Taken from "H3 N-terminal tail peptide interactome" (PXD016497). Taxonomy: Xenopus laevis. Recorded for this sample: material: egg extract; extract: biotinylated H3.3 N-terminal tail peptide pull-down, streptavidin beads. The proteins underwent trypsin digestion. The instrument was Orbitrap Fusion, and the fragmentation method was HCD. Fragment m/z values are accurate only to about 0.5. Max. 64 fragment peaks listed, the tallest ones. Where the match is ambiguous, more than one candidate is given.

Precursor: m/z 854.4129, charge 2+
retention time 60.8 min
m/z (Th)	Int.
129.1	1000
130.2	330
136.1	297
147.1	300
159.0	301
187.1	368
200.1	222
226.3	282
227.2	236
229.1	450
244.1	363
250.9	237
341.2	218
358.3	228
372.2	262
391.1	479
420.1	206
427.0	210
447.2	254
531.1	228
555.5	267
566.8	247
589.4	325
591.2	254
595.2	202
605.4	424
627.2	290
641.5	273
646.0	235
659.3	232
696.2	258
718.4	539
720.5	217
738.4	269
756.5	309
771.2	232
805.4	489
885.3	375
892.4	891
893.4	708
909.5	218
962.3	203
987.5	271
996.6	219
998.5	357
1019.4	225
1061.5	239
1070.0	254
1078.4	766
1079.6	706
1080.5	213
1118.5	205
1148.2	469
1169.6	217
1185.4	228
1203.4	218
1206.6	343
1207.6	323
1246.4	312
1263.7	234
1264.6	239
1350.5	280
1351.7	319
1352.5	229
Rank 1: LDESGQWSSLTIESR
Estimated confidence: 99%
Molecular formula: C72H114N20O28; Explained intensity: 30%; Cleavages seen: 10 of 14; Taxon: Xenopus laevis; Order not fixed by the main ion series: L1-D2, T11-I12, E13-R15
Fragment ions:
159.0,imm. W
229.1,b2
358.3,b3
391.1,y3
447.2,y8++
605.4,y5
718.4,y6
805.4,y7
885.3,b8-H2O
892.4,y8
1061.5,y9-NH3
1078.4,y9
1206.6,y10
1207.6,y10 isotope
1263.7,y11